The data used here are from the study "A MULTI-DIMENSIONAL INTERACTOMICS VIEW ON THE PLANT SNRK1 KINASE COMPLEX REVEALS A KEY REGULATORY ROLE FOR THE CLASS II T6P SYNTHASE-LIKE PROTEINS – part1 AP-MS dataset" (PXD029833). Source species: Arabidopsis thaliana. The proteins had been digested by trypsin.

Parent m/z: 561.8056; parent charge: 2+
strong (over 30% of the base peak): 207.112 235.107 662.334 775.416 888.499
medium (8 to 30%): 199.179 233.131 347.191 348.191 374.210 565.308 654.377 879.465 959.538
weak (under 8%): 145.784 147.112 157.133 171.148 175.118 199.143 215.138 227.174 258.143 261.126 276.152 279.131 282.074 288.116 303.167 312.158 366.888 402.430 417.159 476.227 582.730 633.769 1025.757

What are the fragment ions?
147.11 (y1 +K); 276.15 (y2 +E); 347.19 (y3 +A); 662.33 (y6 +VSE); 775.42 (y7 +I); 888.50 (y8 +L); 959.54 (y9 +A); 235.11 (b2 +YA); 348.19 (b3 +L); 258.14 (y2-H2O); 207.11 (a2); 199.18 (int(LI-CO)); 227.17 (int(LI)); 288.12 (int(SEA)); 417.16 (int(SEAE))

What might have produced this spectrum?
#1 YALIVSEAEK [99%]

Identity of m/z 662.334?
The ion observed at m/z 662.334 is y6. It represents the last 6 residues (VSEAEK), charge 1+.

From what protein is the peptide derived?
Alpha,alpha-trehalose-phosphate synthase [UDP-forming] 5 (TPS5, O23617), residues 508 to 517.

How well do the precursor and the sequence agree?
Theory gives m/z 561.8057; the error is then -0.2 ppm.

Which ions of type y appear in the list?
y1, y2, y3, y6, y7, y8 and y9.